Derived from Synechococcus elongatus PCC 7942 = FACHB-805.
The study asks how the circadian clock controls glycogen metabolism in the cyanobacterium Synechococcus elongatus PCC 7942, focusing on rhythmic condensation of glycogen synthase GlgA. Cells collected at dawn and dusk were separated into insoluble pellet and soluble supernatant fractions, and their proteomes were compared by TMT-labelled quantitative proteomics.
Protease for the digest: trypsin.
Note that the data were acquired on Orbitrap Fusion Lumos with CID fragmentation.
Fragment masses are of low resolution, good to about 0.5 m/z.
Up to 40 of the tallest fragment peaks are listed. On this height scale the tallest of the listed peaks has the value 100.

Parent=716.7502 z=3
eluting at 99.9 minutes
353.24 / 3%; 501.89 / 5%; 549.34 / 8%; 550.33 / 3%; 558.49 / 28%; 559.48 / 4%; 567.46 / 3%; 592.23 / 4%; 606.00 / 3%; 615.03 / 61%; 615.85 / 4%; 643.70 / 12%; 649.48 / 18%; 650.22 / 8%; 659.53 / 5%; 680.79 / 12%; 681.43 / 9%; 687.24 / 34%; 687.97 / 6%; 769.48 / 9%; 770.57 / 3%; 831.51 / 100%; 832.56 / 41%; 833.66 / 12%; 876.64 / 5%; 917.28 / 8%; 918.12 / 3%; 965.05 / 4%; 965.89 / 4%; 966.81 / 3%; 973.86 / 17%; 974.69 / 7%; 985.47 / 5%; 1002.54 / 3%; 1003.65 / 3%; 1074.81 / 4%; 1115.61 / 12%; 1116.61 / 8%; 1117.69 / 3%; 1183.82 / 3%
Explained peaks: y7 = 769.48, b5 = 831.51, b7 = 985.47, b9 = 1183.82, b15^2 = 917.28, b16^2 = 973.86, b11-18^2 = 681.43, y7 iso1 = 770.57, b5 iso1 = 832.56
Rank 1: (+229.16)-LMLMIPGPTPVPEQVLLA
Confidence: 60%
Alternative assignments: -